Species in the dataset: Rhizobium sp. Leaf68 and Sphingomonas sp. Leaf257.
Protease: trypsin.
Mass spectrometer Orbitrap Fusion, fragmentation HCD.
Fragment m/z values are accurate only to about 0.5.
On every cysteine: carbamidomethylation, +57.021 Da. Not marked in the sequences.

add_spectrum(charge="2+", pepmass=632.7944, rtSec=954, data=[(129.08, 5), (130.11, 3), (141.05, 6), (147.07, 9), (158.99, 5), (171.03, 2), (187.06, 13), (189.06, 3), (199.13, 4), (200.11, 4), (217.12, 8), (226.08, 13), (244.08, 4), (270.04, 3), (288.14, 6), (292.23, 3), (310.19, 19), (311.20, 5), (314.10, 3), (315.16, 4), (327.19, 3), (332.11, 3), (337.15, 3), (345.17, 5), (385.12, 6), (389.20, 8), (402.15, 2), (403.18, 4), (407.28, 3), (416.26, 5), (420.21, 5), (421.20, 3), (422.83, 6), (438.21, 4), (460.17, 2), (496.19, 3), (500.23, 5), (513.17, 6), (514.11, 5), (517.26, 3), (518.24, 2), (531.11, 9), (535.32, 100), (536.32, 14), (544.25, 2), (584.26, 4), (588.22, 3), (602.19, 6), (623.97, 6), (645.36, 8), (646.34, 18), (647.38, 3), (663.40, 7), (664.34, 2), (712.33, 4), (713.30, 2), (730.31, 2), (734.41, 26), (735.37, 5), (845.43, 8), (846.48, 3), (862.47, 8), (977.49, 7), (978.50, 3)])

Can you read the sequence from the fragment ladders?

With a charge of 2+, the precursor at m/z 632.7944 amounts to 1263.574 Da as a neutral molecule.

y ladder as read from the C-terminus, with water plus a proton (19.018) as the base:
y1 147.07: +128.05 = K/Q
y2 310.19: +163.12 = Y
y3 438.21: +128.02 = K/Q
y4 535.32: +97.11 = P
y5 663.40: +128.08 = K/Q
y6 734.41: +71.01 = A
y7 862.47: +128.06 = K/Q
y8 977.49: +115.02 = D
How far from the last y ion to MH+? 287.09 = maybe M + R, or T + W; order not shown

Here is the b series, read from the N-terminus and starting from a proton (1.007):
b? 187.06: +186.05 = maybe W, or A + D, or E + G, or S + V; order not shown
b? 288.14: +101.08 = T
b? 403.18: +115.04 = D
b? 602.19: +199.01 = maybe A + K/Q; order not shown
b? 730.31: +128.12 = K/Q

That gives [186.05]TD(K/Q)A(K/Q)P(K/Q)Y(K/Q); these steps do not settle the rest.

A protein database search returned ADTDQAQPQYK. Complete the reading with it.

186.05 = AD (calculated 186.064)
Whole peptide: calculated 1263.573 Da, measured 1263.574.

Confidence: 99%
What each peak is:
| m/z | ion |
|---|---|
| 129.08 | y1-18 |
| 147.07 | y1 |
| 158.99 | a2 |
| 187.06 | b2 |
| 270.04 | b3-18 |
| 288.14 | b3 |
| 292.23 | y2-18 |
| 310.19 | y2 |
| 385.12 | b4-18 |
| 403.18 | b4 |
| 420.21 | y3-18 |
| 438.21 | y3 |
| 513.17 | b5-18 |
| 517.26 | y4-18 |
| 531.11 | b5 or y9-18^2 |
| 535.32 | y4 |
| 536.32 | y4 iso1 |
| 584.26 | b6-18 |
| 602.19 | b6 |
| 645.36 | y5-18 |
| 646.34 | y5-17 |
| 647.38 | y5-17 iso1 |
| 663.40 | y5 |
| 664.34 | y5 iso1 |
| 712.33 | b7-18 |
| 730.31 | b7 |
| 734.41 | y6 |
| 735.37 | y6 iso1 |
| 845.43 | y7-17 |
| 846.48 | y7-17 iso1 |
| 862.47 | y7 |
| 977.49 | y8 |
| 978.50 | y8 iso1 |